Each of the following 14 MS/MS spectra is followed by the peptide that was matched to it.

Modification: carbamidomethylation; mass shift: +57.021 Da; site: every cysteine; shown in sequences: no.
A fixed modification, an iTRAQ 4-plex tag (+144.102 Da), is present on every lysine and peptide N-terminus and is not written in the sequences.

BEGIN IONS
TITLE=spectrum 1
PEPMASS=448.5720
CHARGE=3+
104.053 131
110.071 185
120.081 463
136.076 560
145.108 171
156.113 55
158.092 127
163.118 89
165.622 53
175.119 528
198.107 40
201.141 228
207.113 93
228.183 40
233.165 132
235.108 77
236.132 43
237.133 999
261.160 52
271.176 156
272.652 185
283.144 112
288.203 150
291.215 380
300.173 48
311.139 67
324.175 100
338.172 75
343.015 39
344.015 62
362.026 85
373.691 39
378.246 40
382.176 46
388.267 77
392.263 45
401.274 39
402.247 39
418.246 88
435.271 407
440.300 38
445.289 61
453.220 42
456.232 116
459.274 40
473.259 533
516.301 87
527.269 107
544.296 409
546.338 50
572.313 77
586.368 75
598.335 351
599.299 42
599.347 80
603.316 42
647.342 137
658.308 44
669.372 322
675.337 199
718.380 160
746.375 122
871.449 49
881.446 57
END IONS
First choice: RGDAMAYFLR - 99%
Explained peaks:
237.133	b3++
136.076	imm(Y)
473.259	b3
175.119	y1
120.081	imm(F)
544.296	b4
435.271	y3
598.335	y4
669.372	y5
675.337	b5
272.652	b4++
145.108	tag ion
718.380	a6
271.176	y2-NH3
288.203	y2
647.342	a5
233.165	int FL-CO
104.053	imm(M)
158.092	y1-NH3
746.375	b6
456.232	b3-NH3
283.144	int YF-CO
527.269	b4-NH3
207.113	int AY-CO
418.246	y3-NH3
516.301	a4
235.108	int AY
338.172	b5++
311.139	int YF
261.160	int FL
871.449	y7
382.176	int AYF
658.308	b5-NH3
373.691	b6++

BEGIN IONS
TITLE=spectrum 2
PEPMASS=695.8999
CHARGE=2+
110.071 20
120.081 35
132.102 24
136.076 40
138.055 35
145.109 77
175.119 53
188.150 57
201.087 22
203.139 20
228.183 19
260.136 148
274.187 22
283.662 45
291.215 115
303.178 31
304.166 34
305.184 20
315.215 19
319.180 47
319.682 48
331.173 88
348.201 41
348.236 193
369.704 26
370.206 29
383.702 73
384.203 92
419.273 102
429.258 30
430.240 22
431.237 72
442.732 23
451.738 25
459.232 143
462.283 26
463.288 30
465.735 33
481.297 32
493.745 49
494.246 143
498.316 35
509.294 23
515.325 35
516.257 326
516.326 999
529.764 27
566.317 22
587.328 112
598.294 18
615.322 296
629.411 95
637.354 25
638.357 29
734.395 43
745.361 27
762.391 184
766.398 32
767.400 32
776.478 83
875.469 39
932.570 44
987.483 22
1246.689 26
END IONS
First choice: DAQGVFIPAGK - 99%
Explained peaks:
516.326	y4
516.257	b4
615.322	b5
348.236	y2
762.391	b6
260.136	b1
459.232	b3
291.215	y1
587.328	a5
419.273	y3
629.411	y5
331.173	b2
776.478	y6
145.109	tag ion
431.237	a3
932.570	y8
734.395	a6
875.469	b7
498.316	y4-H2O
120.081	imm(F)
304.166	int GVF
303.178	a2
745.361	b6-NH3
274.187	y1-NH3
598.294	b5-NH3

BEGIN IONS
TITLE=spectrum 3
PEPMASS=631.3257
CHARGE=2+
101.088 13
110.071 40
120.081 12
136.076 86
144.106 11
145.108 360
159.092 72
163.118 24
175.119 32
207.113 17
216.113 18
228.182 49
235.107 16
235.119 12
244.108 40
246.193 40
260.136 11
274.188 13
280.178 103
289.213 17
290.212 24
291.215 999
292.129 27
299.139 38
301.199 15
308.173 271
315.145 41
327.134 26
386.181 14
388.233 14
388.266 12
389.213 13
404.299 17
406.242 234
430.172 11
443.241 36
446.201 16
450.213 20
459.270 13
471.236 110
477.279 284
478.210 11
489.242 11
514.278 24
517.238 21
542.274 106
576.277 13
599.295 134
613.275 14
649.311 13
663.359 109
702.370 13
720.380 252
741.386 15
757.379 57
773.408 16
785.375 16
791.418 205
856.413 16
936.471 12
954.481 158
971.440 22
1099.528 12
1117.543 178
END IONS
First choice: YYAGWADK - 99%
Explained peaks:
291.215	y1
145.108	tag ion
477.279	y3
308.173	b1
720.380	y5
406.242	y2
791.418	y6
954.481	y7
599.295	b4
471.236	b2
663.359	y4
542.274	b3
280.178	a1
136.076	imm(Y)
159.092	imm(W)
757.379	a5
315.145	int AGW
244.108	int GW
443.241	a2
292.129	int YAG
514.278	a3
971.440	b7
216.113	int GW-CO
207.113	int YA-CO
235.107	int YA
773.408	y6-H2O
856.413	b6
785.375	b5
388.233	y2-H2O
386.181	int AGWA
389.213	y2-NH3
459.270	y3-H2O
702.370	y5-H2O
274.188	y1-NH3
936.471	y7-H2O
478.210	int YAGW
430.172	int GWAD

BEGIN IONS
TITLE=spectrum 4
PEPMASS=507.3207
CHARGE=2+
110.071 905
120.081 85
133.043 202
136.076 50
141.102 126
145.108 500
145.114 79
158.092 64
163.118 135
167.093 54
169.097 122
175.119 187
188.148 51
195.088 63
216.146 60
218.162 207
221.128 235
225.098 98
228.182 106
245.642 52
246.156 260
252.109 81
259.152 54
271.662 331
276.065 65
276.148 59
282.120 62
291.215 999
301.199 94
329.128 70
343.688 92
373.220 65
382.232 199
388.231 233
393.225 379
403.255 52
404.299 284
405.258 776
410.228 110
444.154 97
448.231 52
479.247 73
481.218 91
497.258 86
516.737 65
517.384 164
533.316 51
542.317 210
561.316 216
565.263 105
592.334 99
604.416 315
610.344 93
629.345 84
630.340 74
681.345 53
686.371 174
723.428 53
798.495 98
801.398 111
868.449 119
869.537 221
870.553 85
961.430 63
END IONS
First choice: AGHSLIK - 98%
Explained peaks:
291.215	y1
110.071	imm(H)
145.108	tag ion
604.416	y4
404.299	y2
382.232	a3
517.384	y3
410.228	b3
592.334	b5-H2O
798.495	y6
610.344	b5
497.258	b4
479.247	b4-H2O
282.120	int GHS
216.146	b1
723.428	b6

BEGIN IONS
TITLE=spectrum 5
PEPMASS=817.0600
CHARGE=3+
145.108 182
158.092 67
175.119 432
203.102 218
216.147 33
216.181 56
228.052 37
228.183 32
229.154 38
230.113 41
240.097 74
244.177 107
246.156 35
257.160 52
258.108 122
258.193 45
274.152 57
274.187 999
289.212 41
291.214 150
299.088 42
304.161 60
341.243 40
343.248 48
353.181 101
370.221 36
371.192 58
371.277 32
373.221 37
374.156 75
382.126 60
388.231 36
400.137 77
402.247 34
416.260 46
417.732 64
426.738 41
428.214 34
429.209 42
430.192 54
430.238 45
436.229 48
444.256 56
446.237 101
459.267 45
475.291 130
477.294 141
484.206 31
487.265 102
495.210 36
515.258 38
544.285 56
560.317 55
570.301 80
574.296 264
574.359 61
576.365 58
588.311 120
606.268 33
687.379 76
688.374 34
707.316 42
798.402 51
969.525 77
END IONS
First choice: VSDCTPAVEKPVSDADASEPS - 90%
Explained peaks:
203.102	y2
145.108	tag ion
244.177	b1
446.237	b3
216.181	a1
707.316	b5
606.268	b4

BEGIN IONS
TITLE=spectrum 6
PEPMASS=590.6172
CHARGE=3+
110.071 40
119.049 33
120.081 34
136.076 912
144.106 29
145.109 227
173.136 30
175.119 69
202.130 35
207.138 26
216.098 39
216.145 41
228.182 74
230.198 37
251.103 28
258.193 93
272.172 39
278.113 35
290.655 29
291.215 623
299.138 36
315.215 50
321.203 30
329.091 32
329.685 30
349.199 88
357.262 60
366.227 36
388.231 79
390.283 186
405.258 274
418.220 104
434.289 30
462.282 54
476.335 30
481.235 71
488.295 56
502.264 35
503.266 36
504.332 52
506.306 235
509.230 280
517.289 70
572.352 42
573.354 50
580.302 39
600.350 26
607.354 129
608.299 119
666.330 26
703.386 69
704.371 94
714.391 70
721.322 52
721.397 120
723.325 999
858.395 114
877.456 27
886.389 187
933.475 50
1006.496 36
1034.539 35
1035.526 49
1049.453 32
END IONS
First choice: GFCVDYYNTTNK - 99%
Explained peaks:
723.325	b5
136.076	imm(Y)
291.215	y1
509.230	b3
405.258	y2
506.306	y3
145.109	tag ion
886.389	b6
607.354	y4
721.397	y5
608.299	b4
858.395	a6
704.371	y5-NH3
349.199	b2
388.231	y2-NH3
481.235	a3
703.386	y5-H2O
488.295	y3-H2O
580.302	a4
216.098	int NT
278.113	int YN
202.130	b1
120.081	imm(F)
1049.453	b7
321.203	a2

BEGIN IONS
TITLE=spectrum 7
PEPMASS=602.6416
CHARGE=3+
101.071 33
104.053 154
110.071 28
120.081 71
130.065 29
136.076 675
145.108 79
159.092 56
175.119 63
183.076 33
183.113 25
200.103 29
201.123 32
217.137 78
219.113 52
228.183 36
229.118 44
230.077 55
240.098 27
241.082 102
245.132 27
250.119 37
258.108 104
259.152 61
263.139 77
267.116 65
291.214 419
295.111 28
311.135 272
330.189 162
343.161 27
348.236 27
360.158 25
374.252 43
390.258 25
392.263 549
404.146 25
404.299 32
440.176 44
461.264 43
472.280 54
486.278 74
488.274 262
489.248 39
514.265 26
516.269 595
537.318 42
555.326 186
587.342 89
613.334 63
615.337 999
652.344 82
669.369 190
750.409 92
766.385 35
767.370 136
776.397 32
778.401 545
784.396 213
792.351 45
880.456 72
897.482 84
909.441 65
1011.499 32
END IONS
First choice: NAWVYMLDNYTK - 99%
Explained peaks:
615.337	b4
136.076	imm(Y)
516.269	b3
392.263	y2
778.401	b5
291.214	y1
488.274	a3
784.396	y5
669.369	y4
555.326	y3
330.189	b2
104.053	imm(M)
767.370	y5-NH3
750.409	a5
587.342	a4
897.482	y6
652.344	y4-NH3
145.108	tag ion
217.137	int ML-CO
263.139	int VY
880.456	y6-NH3
267.116	int YM-CO
909.441	b6
259.152	b1
159.092	imm(W)
230.077	int DN
229.118	int LD
374.252	y2-H2O
537.318	y3-H2O
766.385	y5-H2O
1011.499	y7-NH3
201.123	int LD-CO
295.111	int YM
245.132	int ML
343.161	int LDN
360.158	int MLD

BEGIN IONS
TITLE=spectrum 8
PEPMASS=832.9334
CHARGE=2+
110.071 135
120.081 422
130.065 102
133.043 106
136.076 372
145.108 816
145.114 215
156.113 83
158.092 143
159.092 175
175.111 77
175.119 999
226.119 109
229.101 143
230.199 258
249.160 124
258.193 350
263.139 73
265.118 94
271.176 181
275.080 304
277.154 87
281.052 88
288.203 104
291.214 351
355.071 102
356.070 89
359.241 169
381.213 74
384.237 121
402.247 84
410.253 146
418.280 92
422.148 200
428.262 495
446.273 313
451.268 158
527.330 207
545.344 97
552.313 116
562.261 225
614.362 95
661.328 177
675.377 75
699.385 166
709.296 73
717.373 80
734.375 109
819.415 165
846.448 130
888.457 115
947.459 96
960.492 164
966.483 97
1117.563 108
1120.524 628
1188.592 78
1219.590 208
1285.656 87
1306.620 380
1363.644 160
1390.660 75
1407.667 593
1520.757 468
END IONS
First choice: ITSVCNFFTYIR - 99%
Explained peaks:
175.119	y1
145.108	tag ion
1120.524	y8
1407.667	y11
428.262	b3-H2O
120.081	imm(F)
1306.620	y10
136.076	imm(Y)
258.193	b1
446.273	b3
275.080	int CN
230.199	a1
1219.590	y9
527.330	b4-H2O
422.148	int CNF
271.176	y2-NH3
359.241	b2
699.385	y5
819.415	b6
960.492	y7
451.268	y3
158.092	y1-NH3
846.448	y6
249.160	int YI-CO
552.313	y4
133.043	imm(C(cam))
288.203	y2
966.483	b7
545.344	b4
265.118	int TY
418.280	a3
277.154	int YI

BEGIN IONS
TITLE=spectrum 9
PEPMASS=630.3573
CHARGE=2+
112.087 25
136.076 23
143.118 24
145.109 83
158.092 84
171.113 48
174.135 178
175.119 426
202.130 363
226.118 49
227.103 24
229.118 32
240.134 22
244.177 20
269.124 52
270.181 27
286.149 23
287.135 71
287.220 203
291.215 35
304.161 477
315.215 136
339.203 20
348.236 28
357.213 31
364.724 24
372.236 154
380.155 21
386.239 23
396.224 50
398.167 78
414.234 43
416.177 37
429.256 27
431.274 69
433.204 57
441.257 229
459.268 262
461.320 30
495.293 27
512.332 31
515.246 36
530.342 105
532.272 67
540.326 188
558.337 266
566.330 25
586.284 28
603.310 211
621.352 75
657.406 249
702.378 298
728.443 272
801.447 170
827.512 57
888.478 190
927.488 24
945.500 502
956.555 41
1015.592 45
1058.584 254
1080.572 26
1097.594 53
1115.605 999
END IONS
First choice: GLGSVVAVEER - 99%
Explained peaks:
945.500	y9
304.161	y2
175.119	y1
202.130	b1
702.378	y6
728.443	b7
558.337	b5
459.268	b4
1058.584	y10
657.406	b6
441.257	b4-H2O
603.310	y5
287.220	a2
888.478	y8
540.326	b5-H2O
174.135	a1
801.447	y7
372.236	b3
315.215	b2
530.342	a5
158.092	y1-NH3
145.109	tag ion
621.352	parent-H2O++
287.135	y2-NH3
431.274	a4
532.272	y4
827.512	b8
433.204	y3
171.113	int LG
956.555	b9
416.177	y3-NH3
515.246	y4-NH3
229.118	int VE
357.213	int LGSV
586.284	y5-NH3
270.181	int VVA
112.087	imm(R-NH3)
927.488	y9-H2O
143.118	int LG-CO
286.149	y2-H2O

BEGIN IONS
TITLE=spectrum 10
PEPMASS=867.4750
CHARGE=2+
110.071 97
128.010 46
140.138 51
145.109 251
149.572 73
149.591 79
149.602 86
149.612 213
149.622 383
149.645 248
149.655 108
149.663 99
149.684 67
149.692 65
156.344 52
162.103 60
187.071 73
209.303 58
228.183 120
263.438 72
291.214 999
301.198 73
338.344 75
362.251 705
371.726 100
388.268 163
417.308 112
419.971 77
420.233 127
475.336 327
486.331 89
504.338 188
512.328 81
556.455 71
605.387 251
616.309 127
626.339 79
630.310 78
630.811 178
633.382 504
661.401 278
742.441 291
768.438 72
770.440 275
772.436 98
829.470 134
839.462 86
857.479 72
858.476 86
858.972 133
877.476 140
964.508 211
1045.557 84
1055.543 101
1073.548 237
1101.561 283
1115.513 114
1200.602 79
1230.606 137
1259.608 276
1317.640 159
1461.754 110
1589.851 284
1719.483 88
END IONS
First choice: KSEHSSEGELAK - 99%
Explained peaks:
291.214	y1
362.251	y2
633.382	b3
475.336	y3
742.441	a4
1101.561	y9
661.401	y5
1259.608	b9
770.440	b4
145.109	tag ion
605.387	a3
1073.548	b7
964.508	y8
504.338	b2
1317.640	y11
877.476	y7
1230.606	y10
858.972	parent-H2O++ M+1
417.308	b1
1055.543	b7-H2O
772.436	y6-H2O
110.071	imm(H)
486.331	b2-H2O
858.476	parent-H2O++
839.462	b5-H2O
1045.557	a7
630.310	b9++
187.071	int EG
857.479	b5

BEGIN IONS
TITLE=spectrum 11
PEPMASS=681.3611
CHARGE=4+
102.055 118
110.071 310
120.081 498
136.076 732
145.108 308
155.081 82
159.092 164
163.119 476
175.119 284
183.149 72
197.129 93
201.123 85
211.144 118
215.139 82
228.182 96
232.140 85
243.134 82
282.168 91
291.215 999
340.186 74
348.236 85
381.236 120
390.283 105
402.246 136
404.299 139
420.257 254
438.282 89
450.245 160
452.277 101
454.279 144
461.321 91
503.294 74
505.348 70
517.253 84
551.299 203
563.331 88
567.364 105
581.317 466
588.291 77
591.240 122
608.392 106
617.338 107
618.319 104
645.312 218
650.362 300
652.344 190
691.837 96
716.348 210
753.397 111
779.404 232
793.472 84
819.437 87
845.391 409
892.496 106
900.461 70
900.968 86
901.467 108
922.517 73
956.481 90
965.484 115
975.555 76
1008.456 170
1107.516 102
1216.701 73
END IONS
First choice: HVAEVLEYTKDEQLESLFQR - 99%
Explained peaks:
136.076	imm(Y)
120.081	imm(F)
581.317	b4
110.071	imm(H)
145.108	tag ion
650.362	y5
175.119	y1
779.404	y6
652.344	int YTKD
450.245	y3
381.236	b2
102.055	imm(E)
965.484	y14++
901.467	y13++ M+1
892.496	y7
618.319	int TKDE
452.277	b3
282.168	b1
956.481	y14-H2O++
563.331	y4
819.437	y12++
900.968	y13++
793.472	b6
922.517	b7

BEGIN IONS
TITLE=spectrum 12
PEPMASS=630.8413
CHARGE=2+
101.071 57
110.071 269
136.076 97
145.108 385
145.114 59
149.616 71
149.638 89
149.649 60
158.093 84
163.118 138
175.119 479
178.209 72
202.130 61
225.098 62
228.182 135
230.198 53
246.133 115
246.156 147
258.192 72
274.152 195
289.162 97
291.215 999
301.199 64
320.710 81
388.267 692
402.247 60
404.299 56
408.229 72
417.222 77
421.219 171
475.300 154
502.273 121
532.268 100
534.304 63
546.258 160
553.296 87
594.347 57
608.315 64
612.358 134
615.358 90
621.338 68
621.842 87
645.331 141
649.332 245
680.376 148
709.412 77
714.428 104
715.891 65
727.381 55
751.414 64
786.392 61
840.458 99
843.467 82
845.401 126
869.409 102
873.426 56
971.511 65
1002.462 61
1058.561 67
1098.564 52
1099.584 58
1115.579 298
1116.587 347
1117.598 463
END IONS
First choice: EFIDHSPK - 99%
Explained peaks:
291.215	y1
388.267	y2
145.108	tag ion
110.071	imm(H)
649.332	b4
274.152	b1
421.219	b2
475.300	y3
246.156	a1
612.358	y4
621.842	parent-H2O++
621.338	a4
534.304	b3
786.392	b5
594.347	y4-H2O
873.426	b6
727.381	y5

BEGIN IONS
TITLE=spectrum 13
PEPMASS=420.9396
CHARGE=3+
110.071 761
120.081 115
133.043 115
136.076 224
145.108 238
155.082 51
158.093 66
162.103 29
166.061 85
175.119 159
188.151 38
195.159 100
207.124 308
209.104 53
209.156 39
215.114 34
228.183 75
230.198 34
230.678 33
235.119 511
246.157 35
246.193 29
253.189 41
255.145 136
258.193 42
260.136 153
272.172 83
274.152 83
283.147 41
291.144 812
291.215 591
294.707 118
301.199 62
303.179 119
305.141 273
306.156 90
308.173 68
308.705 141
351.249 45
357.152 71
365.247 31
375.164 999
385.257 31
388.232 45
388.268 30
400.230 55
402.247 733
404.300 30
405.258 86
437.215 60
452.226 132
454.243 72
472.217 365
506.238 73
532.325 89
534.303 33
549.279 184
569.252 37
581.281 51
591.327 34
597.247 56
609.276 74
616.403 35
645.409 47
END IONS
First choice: KAQLFLPR - 90%
Explained peaks:
145.108	tag ion
175.119	y1
308.705	b3++
255.145	y2-NH3
120.081	imm(F)
532.325	y4
272.172	y2
158.093	y1-NH3
645.409	y5
209.156	b1++
616.403	b3
365.247	b4++
385.257	y3

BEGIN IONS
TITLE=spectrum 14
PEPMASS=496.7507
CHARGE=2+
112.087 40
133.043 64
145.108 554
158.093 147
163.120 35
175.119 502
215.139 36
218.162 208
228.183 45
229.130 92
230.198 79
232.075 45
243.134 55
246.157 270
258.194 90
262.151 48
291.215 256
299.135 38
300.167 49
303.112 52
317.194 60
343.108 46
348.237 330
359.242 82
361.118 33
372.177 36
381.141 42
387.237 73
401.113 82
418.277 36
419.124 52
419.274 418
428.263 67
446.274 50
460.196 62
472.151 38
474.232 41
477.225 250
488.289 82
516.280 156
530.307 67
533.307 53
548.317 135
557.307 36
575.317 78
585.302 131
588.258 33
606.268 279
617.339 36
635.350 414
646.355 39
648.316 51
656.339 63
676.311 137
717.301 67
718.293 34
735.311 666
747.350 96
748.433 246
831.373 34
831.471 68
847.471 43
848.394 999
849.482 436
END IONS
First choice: IEECAAR - 99%
Explained peaks:
735.311	y6
145.108	tag ion
175.119	y1
606.268	y5
246.157	y2
477.225	y4
516.280	b3
158.093	y1-NH3
676.311	b4
747.350	b5
229.130	y2-NH3
258.194	b1
401.113	int EEC-H2O
359.242	a2
488.289	a3
230.198	a1
387.237	b2
717.301	y6-H2O
133.043	imm(C(cam))
460.196	y4-NH3
317.194	y3
303.112	int CAA
419.124	int EEC
648.316	a4
300.167	y3-NH3
343.108	int ECA-H2O
112.087	imm(R-NH3)
361.118	int ECA
588.258	y5-H2O

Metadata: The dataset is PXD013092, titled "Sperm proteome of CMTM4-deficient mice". Source species: Mus musculus. Sample details: material: sperm; itraq mix: Cmtm4 knockout and wild type. The peptides result from digestion with trypsin. For these measurements the instrument was Q Exactive.